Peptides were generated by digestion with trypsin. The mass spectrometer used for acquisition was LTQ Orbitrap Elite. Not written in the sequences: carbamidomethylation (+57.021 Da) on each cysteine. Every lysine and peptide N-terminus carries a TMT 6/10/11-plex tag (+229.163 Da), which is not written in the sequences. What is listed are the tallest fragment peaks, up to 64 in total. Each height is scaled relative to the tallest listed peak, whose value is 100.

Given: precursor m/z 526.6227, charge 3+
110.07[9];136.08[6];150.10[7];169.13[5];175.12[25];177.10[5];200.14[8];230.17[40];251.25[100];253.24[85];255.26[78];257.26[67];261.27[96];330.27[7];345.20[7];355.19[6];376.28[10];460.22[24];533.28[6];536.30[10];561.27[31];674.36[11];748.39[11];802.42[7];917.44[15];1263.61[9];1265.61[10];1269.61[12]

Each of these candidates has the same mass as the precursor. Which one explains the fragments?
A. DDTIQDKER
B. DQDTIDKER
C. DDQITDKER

Answer: A

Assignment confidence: 0.99
Explained peaks: 175.12: y1 | 230.17: intact tag | 345.20: b1 | 460.22: b2 | 533.28: a3 | 561.27: b3 | 674.36: b4 | 802.42: b5 | 917.44: b6